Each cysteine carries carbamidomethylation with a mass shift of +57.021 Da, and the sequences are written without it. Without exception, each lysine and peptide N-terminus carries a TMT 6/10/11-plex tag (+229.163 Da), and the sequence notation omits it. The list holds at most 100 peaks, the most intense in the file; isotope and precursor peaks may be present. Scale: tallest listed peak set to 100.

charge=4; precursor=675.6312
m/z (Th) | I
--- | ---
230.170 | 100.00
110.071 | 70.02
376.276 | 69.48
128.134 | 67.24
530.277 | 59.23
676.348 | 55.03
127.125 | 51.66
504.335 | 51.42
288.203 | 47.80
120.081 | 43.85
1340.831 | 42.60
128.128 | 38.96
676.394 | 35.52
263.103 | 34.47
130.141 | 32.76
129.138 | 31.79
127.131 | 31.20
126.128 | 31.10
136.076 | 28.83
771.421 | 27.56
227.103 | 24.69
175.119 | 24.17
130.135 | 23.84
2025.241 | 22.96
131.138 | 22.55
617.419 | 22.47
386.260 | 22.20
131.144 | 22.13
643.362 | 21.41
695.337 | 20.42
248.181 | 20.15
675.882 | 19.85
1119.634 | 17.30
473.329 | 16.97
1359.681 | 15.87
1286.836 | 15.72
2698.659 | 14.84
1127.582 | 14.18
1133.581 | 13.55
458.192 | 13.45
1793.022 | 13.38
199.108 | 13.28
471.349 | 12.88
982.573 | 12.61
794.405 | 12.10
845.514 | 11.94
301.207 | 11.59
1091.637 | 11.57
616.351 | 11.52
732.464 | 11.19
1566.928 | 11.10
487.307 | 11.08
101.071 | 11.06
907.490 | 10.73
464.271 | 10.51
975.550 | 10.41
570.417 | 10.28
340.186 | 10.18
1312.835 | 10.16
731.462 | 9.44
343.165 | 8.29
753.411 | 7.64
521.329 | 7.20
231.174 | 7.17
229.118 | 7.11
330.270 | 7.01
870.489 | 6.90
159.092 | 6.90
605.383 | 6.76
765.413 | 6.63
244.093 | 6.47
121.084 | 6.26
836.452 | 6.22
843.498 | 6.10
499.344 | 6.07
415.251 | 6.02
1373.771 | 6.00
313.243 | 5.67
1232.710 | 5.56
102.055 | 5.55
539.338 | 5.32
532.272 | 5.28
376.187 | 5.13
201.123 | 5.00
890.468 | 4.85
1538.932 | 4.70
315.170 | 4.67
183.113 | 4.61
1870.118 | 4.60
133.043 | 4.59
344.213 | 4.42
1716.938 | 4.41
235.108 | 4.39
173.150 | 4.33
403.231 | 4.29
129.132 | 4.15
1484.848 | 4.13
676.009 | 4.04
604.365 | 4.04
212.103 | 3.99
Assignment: NADLQVLKPEPELVYEDLR 0.99
Modified residues: only the fixed ones; Matched intensity: 51%; Cleavages seen: 16 of 18; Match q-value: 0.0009; Measured neutral mass: 2698.496 Da; Order not shown by the fragments: P9-E10, P11-E12
Assigned peaks:
230.170  cleaved tag
128.134  reporter
530.277  b3
127.125  reporter
288.203  y2
1340.831  b8
128.128  reporter
130.141  reporter
129.138  reporter
127.131  reporter
126.128  reporter
136.076  imm. Y
771.421  b5
175.119  y1
130.135  reporter
131.138  reporter
131.144  reporter
643.362  b4
695.337  y5
1359.681  y11
1133.581  y9
1793.022  b12
794.405  y6
1566.928  b10
101.071  imm. Q
907.490  y7
570.417  internal VLK
340.186  internal PEL
1312.835  a8
753.411  b5-H2O
231.174  cleaved tag 13C
870.489  b6
415.251  b2
102.055  imm. E
532.272  y4
890.468  y7-NH3
1538.932  a10
344.213  b1
1716.938  y12
403.231  y3
129.132  reporter

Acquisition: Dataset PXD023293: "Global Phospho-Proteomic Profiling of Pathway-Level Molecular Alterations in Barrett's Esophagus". The sample was prepared from Homo sapiens. Conditions of this sample: material: esophageal biopsy; multiplexed: Barrett's esophagus, paired adjacent normal and non-Barrett's control biopsies. The proteins underwent trypsin digestion. Spectrometer: Q Exactive HF-X. Peaks come from MaxQuant's processed lists, in which most multiply charged fragments are given as 1+.